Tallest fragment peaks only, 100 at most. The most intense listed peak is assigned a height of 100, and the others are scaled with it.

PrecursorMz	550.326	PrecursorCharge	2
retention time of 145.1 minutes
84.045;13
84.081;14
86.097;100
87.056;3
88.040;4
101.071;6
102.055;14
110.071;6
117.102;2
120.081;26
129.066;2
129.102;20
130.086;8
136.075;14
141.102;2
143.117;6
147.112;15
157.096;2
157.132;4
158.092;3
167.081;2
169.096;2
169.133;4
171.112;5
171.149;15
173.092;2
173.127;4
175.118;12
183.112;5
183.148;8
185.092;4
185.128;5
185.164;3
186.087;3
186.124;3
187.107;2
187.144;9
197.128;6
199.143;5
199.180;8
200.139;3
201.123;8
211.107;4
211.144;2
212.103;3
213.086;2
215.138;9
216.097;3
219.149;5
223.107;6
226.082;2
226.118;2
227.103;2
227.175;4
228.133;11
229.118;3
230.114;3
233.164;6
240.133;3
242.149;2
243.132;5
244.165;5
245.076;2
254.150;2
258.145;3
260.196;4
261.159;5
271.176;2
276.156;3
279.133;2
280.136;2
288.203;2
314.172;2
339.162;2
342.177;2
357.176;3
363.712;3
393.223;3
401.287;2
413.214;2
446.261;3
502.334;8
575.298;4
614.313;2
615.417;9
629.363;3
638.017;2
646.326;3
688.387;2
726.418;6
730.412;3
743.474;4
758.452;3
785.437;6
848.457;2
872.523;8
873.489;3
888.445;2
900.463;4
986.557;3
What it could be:
1) LNEQLTILR [99%]
Mods: none | Chemical formula: C48H86N14O15 | Calculated mass: 1098.6397 Da | Cleavages seen: 8 of 8 | Protein: Envoplakin (evplb, A0AC58J0P1) | Measured neutral mass: 1098.637 Da | Residues whose order the peaks leave open: none
Labelled peaks: y1 = 175.12, y2 = 288.20, y3 = 401.29, y4 = 502.33, y5 = 615.42, y6 = 743.47, y7 = 872.52, y8 = 986.56, b2 = 228.13, b3 = 357.18, y1-17 = 158.09, y2-17 = 271.18, b2-17 = 211.11, b3-18 = 339.16, a2 = 200.14, Imm-E-18 = 84.05, Imm-L/I = 86.10, Imm-N = 87.06, Imm-Q = 101.07, Imm-E = 102.06

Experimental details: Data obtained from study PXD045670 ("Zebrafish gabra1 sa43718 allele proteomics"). Sample source (organism): Danio rerio. Sample conditions: material: whole brain homogenate. Peptides were generated by digestion with trypsin. Instrument of acquisition: Q Exactive.